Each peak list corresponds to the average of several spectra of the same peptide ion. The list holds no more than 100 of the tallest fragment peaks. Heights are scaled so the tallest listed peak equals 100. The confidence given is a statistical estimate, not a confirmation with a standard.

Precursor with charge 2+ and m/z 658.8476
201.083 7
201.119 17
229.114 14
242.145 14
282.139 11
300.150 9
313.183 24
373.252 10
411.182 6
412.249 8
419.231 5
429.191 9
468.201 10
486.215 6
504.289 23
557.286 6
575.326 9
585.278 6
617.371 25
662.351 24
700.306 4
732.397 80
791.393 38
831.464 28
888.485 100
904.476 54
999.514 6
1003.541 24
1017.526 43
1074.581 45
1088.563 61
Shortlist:
* EVAEGVDIMVVR | 0.99
Modifications: none
Chemical formula: C56H97N15O19S
Calculated monoisotopic mass: 1315.6806 Da
Bonds covered: 8 of 11
Stretches of unproven order: E1-V2, V10-R12
Assigned peaks: 201.083 -> int. AE | 201.119 -> a2 | 229.114 -> b2 | 282.139 -> b3-H2O | 300.150 -> b3 | 373.252 -> y3 | 411.182 -> b4-H2O | 429.191 -> b4 | 468.201 -> b5-H2O | 486.215 -> b5 | 504.289 -> y4 | 557.286 -> a6 | 585.278 -> b6 | 617.371 -> y5 | 700.306 -> b7 | 732.397 -> y6 | 831.464 -> y7 | 888.485 -> y8 | 999.514 -> y9-H2O | 1017.526 -> y9 | 1088.563 -> y10

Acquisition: The analysed material came from Zea mays. The fragmentation method was CID.